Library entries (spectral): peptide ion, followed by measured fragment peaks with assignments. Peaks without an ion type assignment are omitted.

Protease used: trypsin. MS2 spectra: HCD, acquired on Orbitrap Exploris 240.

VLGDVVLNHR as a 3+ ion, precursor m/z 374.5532
110.071: 14 "imm(H)"
175.119: 40 "y1"
185.165: 72 "a2"
213.160: 16 "b2"
272.124: 39 "GDV internal"
286.140: 24 "LGD internal"
312.178: 16 "y2"
319.691: 18 "y5^2"
357.214: 13 "a4"
369.225: 13 "y6^2"
371.192: 12 "GDVV internal"
385.209: 11 "b4"
426.221: 37 "y3"
455.249: 22 "y8^2"
511.791: 9 "y9^2"
539.305: 100 "y4"
638.374: 75 "y5"
737.442: 17 "y6"
852.465: 12 "y7"
909.491: 16 "y8"
Estimated confidence: 0.99

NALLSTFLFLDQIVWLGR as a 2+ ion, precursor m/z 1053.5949
101.071: 10 "imm(Q)"
120.081: 100 "imm(F)"
158.092: 10 "a2"
159.092: 24 "imm(W)"
175.119: 16 "y1"
186.088: 14 "b2"
232.141: 9 "y2"
299.172: 20 "b3"
345.225: 6 "y3"
531.304: 9 "y4"
871.517: 7 "y7"
986.544: 9 "y8"
1099.630: 7 "y9"
1246.696: 14 "y10"
1359.789: 7 "y11"
1506.847: 7 "y12"
1694.935: 7 "y14"
Estimated confidence: 0.99

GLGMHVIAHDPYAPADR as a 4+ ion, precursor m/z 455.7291
110.071: 30 "imm(H)"
136.076: 56 "imm(Y)"
143.118: 100 "a2"
159.077: 18 "AD-CO internal"
169.097: 8 "AP internal"
171.113: 19 "b2"
175.119: 40 "y1"
181.097: 24 "y3^2"
185.166: 10 "VI-CO internal"
187.071: 10 "AD internal"
213.160: 8 "VI internal"
229.622: 53 "y4^2"
326.129: 12 "GMH internal"
361.183: 27 "y3"
395.199: 9 "y7^2"
458.236: 77 "y4"
516.258: 31 "b10^2"
529.273: 19 "y5"
564.786: 15 "b11^2"
613.300: 10 "y11^2"
692.340: 13 "y6"
779.421: 8 "b8"
789.388: 36 "y7"
1031.511: 10 "b10"
Estimated confidence: 0.99